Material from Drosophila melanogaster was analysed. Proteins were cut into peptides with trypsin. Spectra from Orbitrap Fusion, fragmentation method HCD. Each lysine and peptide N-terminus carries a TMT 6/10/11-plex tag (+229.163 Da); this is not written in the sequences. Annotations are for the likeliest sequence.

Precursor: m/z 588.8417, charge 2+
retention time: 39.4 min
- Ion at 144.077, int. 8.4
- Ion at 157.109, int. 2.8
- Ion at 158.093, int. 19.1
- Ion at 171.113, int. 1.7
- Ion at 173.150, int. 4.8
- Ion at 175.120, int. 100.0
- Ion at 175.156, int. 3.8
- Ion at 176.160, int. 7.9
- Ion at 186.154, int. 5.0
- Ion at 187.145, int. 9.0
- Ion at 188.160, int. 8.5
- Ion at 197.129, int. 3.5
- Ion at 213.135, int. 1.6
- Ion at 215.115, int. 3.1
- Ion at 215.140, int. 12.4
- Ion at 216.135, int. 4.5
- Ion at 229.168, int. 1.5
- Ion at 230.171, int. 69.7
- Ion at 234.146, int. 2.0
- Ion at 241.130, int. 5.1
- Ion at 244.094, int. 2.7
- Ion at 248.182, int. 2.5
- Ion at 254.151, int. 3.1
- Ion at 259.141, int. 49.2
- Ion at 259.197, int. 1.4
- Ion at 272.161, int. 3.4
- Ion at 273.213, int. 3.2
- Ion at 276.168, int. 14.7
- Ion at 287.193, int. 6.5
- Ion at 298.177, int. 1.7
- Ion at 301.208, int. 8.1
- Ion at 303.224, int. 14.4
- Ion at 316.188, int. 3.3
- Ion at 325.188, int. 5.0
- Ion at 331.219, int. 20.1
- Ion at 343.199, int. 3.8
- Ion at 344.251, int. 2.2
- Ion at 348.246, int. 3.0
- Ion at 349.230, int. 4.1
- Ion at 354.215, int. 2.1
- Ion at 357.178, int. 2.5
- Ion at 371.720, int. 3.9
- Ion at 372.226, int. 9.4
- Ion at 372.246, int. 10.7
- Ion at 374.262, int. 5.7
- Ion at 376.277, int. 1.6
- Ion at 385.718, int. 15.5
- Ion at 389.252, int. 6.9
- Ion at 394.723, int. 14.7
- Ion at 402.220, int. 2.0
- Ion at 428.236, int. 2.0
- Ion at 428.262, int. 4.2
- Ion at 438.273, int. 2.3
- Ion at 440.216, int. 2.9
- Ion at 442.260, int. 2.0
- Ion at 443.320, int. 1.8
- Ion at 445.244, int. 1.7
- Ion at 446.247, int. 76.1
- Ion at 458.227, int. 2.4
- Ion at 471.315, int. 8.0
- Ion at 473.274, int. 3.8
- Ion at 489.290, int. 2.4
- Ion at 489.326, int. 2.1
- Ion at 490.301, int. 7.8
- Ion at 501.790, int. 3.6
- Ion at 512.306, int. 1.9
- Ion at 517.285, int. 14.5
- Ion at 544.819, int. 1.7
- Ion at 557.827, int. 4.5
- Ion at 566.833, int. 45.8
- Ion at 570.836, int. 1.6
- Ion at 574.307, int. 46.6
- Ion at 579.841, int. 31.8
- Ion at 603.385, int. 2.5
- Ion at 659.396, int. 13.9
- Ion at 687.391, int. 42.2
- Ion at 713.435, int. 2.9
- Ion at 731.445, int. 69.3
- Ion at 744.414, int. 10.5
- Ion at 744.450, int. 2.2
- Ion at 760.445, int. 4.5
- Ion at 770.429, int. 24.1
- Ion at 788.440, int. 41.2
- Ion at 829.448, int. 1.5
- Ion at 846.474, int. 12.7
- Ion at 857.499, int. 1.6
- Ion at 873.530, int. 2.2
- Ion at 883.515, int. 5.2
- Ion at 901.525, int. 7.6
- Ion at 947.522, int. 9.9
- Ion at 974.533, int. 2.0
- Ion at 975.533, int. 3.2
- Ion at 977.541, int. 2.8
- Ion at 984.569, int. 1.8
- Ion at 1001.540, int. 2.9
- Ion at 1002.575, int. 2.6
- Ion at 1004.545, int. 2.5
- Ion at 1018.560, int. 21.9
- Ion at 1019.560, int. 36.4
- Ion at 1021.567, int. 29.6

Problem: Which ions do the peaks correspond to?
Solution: y1 +R at 175.120; y2 +T at 276.168; y3 +I at 389.252; y4 +T at 490.301; y5 +L at 603.385; y7 +AG at 731.445; y8 +D at 846.474; b1 +T at 331.219; b2 +D at 446.247; b3 +A at 517.285; b4 +G at 574.307; b5 +L at 687.391; b6 +T at 788.440; b7 +I at 901.525; b8 +T at 1002.575; y1-H2O at 157.109; y1-NH3 at 158.093; y2-NH3 at 259.141; y3-NH3 at 372.226; y4-NH3 at 473.274; y7-H2O at 713.435; y8-NH3 at 829.448; b2-H2O at 428.236; b6-H2O at 770.429; b7-H2O at 883.515; b8-H2O at 984.569; a1 at 303.224; a3 at 489.290; a5 at 659.396; a6 at 760.445; a7 at 873.530; precursor-H2O++ at 579.841; internal-GL at 171.113; internal-LT-CO at 187.145; internal-LT-H2O at 197.129; internal-LT at 215.140; internal-DAG at 244.094; internal-GLT-H2O at 254.151; internal-GLT at 272.161; internal-TIT-H2O at 298.177; internal-TIT at 316.188; internal-AGLT at 343.199; internal-DAGL at 357.178; tag ion at 230.171

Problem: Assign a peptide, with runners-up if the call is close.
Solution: {"TDAGLTITR": "99%"}

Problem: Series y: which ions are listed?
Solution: y1, y2, y3, y4, y5, y7 and y8.

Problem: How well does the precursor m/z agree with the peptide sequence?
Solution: A theoretical m/z of 588.8429 puts the error at -2.1 ppm.

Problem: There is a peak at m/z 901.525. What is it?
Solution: m/z 901.525 represents b7, namely the first 7 residues (TDAGLTI), charge 1+.